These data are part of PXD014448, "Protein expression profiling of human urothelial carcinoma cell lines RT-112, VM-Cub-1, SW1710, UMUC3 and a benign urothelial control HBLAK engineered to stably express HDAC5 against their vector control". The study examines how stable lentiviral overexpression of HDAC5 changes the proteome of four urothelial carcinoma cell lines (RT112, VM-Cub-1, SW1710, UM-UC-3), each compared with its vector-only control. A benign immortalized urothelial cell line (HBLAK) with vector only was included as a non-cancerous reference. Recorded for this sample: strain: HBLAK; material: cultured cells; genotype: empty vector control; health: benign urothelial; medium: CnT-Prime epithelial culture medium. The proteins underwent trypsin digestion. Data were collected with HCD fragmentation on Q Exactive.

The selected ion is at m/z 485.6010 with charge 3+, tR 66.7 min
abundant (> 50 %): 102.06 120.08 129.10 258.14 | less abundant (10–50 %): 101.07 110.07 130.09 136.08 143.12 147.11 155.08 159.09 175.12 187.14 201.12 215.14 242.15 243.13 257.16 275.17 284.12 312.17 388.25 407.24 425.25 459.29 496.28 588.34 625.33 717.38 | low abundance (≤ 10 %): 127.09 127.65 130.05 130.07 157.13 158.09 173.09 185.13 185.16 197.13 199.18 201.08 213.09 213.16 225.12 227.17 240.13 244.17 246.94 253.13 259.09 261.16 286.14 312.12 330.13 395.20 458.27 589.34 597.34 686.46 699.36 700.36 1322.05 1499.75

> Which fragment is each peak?
147.11 -> y1 +K; 275.17 -> y2 +Q; 388.25 -> y3 +I; 459.29 -> y4 +A; 717.38 -> y6 +EE; 258.14 -> b2 +KE; 129.10 -> y1-H2O; 130.09 -> y1-NH3; 257.16 -> y2-H2O; 699.36 -> y6-H2O; 240.13 -> b2-H2O; 425.25 -> b4-H2O; 312.12 -> internal EEA-H2O; 330.13 -> internal EEA; 101.07 -> immonium Q; 102.06 -> immonium E

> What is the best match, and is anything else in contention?
KEKGPTPEEAIQK
Confidence: high, 99%